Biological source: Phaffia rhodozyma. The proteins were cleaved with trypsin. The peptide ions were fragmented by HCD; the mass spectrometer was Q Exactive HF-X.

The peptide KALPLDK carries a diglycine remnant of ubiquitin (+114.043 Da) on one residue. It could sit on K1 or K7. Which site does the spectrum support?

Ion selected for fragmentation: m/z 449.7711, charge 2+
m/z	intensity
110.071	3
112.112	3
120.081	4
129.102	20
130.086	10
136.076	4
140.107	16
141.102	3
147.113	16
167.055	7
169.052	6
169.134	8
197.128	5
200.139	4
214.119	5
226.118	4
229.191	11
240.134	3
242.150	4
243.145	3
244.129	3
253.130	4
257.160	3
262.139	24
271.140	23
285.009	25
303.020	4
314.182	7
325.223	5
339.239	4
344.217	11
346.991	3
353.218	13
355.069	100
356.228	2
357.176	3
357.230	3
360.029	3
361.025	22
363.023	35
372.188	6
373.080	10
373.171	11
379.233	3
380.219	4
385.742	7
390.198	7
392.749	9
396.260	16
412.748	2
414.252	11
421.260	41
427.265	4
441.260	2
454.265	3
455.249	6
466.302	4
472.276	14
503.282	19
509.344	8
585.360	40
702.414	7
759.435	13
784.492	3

When tested against y1 at 147.113, y2 at 262.139 and y5 at 585.360, the placement at K1 holds and the placement at K7 does not. The location is K1: K[+114.0429]ALPLDK.

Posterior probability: 98%
What each peak is: 147.113 -> y1 | 262.139 -> y2 | 472.276 -> y4 | 585.360 -> y5 | 314.182 -> b2 | 427.265 -> b3 | 129.102 -> y1-18 | 130.086 -> y1-17 | 244.129 -> y2-18 | 454.265 -> y4-18 | 455.249 -> y4-17 | 441.260 -> p-17^2+